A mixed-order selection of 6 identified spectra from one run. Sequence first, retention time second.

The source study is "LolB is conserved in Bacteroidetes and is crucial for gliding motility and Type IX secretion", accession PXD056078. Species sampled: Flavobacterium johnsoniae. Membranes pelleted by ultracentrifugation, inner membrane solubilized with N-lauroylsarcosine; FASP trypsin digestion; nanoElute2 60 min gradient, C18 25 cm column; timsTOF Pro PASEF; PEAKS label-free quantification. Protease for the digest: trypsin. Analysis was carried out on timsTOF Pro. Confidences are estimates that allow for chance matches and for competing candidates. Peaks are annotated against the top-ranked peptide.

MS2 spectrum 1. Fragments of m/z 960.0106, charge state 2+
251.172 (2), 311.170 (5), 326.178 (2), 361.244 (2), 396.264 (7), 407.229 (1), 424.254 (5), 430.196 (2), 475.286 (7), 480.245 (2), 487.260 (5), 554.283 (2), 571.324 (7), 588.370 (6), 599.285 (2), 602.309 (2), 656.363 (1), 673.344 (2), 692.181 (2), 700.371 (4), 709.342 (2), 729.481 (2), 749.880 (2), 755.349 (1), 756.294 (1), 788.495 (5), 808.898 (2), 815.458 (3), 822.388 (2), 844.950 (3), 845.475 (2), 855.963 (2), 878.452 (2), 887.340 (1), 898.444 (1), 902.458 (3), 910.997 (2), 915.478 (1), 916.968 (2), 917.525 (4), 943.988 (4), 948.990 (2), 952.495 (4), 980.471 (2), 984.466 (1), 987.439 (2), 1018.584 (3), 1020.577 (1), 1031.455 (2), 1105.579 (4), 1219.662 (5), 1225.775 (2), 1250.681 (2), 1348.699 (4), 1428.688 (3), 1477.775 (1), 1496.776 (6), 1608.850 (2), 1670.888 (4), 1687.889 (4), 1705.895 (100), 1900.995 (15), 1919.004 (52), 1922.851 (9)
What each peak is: 311.17 is b3, 361.24 is y3, 407.23 is b4-NH3, 424.25 is b4, 475.29 is y4, 571.32 is b5, 588.37 is y5, 700.37 is b6, 788.50 is y7, 844.95 is y15-NH3(2+), 917.53 is y8, 984.47 is b9-H2O, 1018.58 is y9, 1219.66 is y11, 1348.70 is y12, 1477.78 is y13-H2O, 1608.85 is y14, 1687.89 is y15-H2O, 1705.90 is y15, 1919.00 is prec
Best hit: VNPIFENSTESILNTIK
Confidence in the match: 99%
Elution time: 50.8 minutes

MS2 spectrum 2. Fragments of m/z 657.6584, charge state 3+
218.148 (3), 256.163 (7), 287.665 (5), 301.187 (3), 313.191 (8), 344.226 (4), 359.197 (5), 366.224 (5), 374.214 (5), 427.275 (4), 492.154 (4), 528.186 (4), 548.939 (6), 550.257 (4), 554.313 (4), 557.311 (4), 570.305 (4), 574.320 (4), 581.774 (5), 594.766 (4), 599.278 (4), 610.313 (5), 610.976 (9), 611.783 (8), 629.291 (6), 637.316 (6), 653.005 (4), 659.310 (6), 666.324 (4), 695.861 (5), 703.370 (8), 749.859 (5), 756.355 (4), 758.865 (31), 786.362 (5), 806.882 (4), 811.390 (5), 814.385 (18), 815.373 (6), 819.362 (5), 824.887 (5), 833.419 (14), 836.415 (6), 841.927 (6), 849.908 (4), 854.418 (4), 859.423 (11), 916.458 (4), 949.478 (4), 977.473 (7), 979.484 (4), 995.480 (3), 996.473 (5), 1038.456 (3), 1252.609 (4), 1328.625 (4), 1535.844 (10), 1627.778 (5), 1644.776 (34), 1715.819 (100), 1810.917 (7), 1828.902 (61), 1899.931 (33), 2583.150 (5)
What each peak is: 256.16 is b3, 287.67 is y5(2+), 574.32 is y5, 703.37 is y6, 749.86 is y12-H2O(2+), 758.87 is y12(2+), 814.39 is y7-H2O, 815.37 is y7-NH3, 849.91 is y14-NH3(2+), 977.47 is y8-H2O, 995.48 is y8, 1252.61 is y10, 1627.78 is y13-NH3, 1644.78 is y13, 1715.82 is y14, 1810.92 is y15-H2O, 1828.90 is y15, 1899.93 is y16
Best hit: AALAQYTEKYEEALQDK
Confidence in the match: 99%
Elution time: 35.4 minutes

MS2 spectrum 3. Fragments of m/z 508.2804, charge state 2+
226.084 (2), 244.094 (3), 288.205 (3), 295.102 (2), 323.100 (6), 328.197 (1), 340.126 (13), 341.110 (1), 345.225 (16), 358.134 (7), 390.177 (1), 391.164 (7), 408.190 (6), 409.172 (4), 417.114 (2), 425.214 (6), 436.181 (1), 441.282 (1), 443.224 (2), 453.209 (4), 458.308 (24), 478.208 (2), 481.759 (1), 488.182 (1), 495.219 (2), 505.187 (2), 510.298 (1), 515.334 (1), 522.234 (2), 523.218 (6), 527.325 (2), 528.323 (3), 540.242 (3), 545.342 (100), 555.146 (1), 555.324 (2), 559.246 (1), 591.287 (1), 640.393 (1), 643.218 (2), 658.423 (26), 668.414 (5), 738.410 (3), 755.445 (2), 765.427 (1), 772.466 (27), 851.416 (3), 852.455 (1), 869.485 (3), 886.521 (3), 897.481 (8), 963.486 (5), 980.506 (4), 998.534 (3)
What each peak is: 226.08 is b2-H2O, 244.09 is b2, 288.21 is y2, 328.20 is y3-NH3, 340.13 is b3-H2O, 341.11 is b3-NH3, 345.23 is y3, 358.13 is b3, 441.28 is y4-NH3, 453.21 is b4-H2O, 458.31 is y4, 527.33 is y5-H2O, 528.32 is y5-NH3, 540.24 is b5-H2O, 545.34 is y5, 658.42 is y6, 755.45 is y7-NH3, 772.47 is y7, 869.49 is y8-NH3, 886.52 is y8
Best hit: ENNISLGLR
Confidence in the match: 98%
Elution time: 29.3 minutes

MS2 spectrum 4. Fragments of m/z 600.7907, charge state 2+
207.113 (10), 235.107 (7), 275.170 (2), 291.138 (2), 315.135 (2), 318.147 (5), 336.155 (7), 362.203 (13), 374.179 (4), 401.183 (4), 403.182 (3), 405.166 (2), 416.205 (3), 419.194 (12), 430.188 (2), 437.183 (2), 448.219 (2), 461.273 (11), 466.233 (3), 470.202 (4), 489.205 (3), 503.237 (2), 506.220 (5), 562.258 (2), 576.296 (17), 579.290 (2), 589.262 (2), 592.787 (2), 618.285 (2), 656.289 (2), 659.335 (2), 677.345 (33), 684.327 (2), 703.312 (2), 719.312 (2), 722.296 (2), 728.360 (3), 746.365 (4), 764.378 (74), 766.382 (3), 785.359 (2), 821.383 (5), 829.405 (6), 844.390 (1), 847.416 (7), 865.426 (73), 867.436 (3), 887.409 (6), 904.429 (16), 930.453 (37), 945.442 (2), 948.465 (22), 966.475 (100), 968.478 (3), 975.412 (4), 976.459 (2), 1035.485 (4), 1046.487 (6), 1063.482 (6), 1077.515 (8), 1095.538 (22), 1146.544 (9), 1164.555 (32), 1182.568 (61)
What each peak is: 207.11 is a2, 235.11 is b2, 275.17 is y3, 318.15 is b3-H2O, 336.16 is b3, 362.20 is y4, 374.18 is y8-NH3(2+), 403.18 is internal STDV, 419.19 is b4-H2O, 461.27 is y5, 506.22 is b5-H2O, 576.30 is y6, 659.34 is y7-H2O, 677.35 is y7, 722.30 is b7-H2O, 746.37 is y8-H2O, 764.38 is y8, 847.42 is y9-H2O, 865.43 is y9, 948.47 is y10-H2O, 966.48 is y10, 1095.54 is y11-H2O
Best hit: SFTTSTDVSGAK
Confidence in the match: 99%
Elution time: 18.0 minutes

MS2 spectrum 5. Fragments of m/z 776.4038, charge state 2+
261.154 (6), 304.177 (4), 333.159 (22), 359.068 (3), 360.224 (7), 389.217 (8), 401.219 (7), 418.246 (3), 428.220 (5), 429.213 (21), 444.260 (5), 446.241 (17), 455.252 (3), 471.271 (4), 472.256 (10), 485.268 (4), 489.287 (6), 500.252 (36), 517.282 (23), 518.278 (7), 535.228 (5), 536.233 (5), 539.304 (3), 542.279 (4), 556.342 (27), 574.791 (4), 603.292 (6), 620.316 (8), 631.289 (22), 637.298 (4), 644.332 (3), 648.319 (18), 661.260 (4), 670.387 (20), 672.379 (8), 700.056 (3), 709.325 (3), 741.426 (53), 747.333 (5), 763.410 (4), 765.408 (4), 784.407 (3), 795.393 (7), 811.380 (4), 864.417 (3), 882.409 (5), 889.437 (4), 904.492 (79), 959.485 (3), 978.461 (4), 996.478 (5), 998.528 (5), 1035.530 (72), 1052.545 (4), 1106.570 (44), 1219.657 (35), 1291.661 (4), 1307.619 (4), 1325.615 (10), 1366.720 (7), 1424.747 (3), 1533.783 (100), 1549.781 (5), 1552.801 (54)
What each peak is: 261.15 is y2, 333.16 is b3, 360.22 is y3, 389.22 is internal GFLA, 418.25 is a4, 429.21 is b4-NH3, 446.24 is b4, 489.29 is a5, 500.25 is b5-NH3, 517.28 is b5, 518.28 is y9(2+), 556.34 is y5, 631.29 is b6-NH3, 648.32 is b6, 670.39 is y6, 741.43 is y7, 811.38 is b7, 864.42 is b8-H2O, 882.41 is b8, 904.49 is y8, 978.46 is b9-H2O, 996.48 is b9, 1035.53 is y9, 1106.57 is y10, 1219.66 is y11, 1291.66 is b12, 1366.72 is y12
Best hit: QGFLAMYANPVVNK
Confidence in the match: 99%
Elution time: 42.2 minutes

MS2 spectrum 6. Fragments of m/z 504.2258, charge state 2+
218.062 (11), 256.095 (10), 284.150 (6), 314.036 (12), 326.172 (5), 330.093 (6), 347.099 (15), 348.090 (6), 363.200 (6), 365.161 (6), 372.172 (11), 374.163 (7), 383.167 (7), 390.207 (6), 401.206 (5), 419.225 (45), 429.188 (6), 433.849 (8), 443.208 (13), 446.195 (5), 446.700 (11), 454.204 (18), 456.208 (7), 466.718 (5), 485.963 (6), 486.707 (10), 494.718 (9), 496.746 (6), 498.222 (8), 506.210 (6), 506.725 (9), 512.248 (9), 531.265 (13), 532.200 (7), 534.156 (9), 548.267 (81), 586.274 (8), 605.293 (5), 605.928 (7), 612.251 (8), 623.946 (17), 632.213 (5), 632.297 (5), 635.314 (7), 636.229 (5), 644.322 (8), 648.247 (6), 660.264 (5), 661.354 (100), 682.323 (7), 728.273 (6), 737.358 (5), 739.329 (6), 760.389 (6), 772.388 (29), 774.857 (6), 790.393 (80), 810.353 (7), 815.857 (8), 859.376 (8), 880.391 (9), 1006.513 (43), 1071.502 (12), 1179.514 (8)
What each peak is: 218.06 is b2, 347.10 is b3, 401.21 is internal IEGT, 419.23 is y4, 466.72 is y8-H2O(2+), 548.27 is y5, 644.32 is y6-NH3, 661.35 is y6, 772.39 is y7-H2O, 790.39 is y7
Best hit: GC[Carbamidomethyl]EIEGTNK
Confidence in the match: 99%
Elution time: 9.5 minutes